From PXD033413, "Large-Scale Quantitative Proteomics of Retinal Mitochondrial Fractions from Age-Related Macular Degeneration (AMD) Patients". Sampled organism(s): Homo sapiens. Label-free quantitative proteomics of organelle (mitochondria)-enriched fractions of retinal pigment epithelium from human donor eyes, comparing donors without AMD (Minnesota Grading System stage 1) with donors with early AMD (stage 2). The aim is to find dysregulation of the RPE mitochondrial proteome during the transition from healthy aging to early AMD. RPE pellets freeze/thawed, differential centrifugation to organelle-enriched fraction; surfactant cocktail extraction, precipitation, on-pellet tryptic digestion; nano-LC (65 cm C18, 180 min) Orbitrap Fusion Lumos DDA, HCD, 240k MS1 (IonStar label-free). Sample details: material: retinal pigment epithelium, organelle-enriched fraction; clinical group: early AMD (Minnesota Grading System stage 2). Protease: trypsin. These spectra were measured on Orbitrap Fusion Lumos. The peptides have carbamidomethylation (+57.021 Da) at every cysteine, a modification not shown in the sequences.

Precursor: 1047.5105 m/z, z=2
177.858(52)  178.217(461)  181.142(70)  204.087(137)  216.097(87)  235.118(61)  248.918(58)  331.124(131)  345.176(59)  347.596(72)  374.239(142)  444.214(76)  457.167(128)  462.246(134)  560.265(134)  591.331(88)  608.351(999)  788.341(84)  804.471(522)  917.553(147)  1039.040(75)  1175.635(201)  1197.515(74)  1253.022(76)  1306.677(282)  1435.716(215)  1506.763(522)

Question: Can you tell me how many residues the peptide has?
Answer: 19 residues in total.

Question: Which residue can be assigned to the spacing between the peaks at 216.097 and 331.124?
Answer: The distance between the peaks is 115.027, which fits the residue mass of aspartate (D), 115.027.

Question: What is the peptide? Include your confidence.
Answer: SQDSGIAEMEELPVPHNIK (99%)

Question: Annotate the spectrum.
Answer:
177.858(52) [?]  178.217(461) [?]  181.142(70) [?]  204.087(137) [?]  216.097(87) [b2]  235.118(61) [internal PH]  248.918(58) [?]  331.124(131) [b3]  345.176(59) [?]  347.596(72) [?]  374.239(142) [y3]  444.214(76) [?]  457.167(128) [b5-H2O]  462.246(134) [internal PHNI]  560.265(134) [?]  591.331(88) [y5-NH3]  608.351(999) [y5]  788.341(84) [b8]  804.471(522) [y7]  917.553(147) [y8]  1039.040(75) [?]  1175.635(201) [y10]  1197.515(74) [?]  1253.022(76) [?]  1306.677(282) [y11]  1435.716(215) [y12]  1506.763(522) [y13]

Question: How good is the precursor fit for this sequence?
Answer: Theory gives m/z 1047.5122; the error is then -1.7 ppm.